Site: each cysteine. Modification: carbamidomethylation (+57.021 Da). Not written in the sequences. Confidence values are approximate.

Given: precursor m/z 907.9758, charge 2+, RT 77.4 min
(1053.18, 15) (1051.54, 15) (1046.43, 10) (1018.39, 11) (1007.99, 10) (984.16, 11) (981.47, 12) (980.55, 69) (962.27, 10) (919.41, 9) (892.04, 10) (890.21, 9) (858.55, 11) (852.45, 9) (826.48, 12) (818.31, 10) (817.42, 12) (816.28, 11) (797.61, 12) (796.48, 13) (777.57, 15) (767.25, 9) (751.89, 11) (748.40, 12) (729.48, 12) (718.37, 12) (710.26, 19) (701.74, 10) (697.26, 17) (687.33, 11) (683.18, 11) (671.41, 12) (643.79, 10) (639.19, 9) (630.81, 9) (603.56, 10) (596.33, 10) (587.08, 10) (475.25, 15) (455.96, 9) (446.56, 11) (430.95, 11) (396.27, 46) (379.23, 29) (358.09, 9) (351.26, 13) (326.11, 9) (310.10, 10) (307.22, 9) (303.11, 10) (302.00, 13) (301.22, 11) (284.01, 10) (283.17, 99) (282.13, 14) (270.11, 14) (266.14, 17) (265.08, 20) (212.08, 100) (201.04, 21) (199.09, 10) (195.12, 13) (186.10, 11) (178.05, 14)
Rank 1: NPALPLGTAPWTSQAYK
Posterior probability: 0.99
Competing matches: nothing close
Formula: C84H127N21O24
Calculated monoisotopic mass: 1813.9363 Da
Mass error: +0.4 ppm
Matched intensity: 45%
Backbone bonds with an ion: 8 of 16
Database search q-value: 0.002
Measured neutral mass: 1813.937 Da
Peaks accounted for:
310.10  y2
596.33  y5
697.26  y6
980.55  y8
1051.54  y9
212.08  b2
283.17  b3
396.27  b4
195.12  b2-NH3
265.08  b3-H2O
379.23  b4-NH3
475.25  b5-H2O
817.42  b9-H2O
981.47  y8 isotope

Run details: Taxon: Mus musculus. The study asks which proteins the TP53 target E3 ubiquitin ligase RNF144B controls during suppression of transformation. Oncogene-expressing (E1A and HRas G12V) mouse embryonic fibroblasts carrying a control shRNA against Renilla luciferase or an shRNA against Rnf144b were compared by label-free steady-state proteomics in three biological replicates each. The peptides come from proteins digested with trypsin. Instrument = Orbitrap Eclipse; fragmentation = HCD. Expect fragment mass errors of up to 0.5 m/z.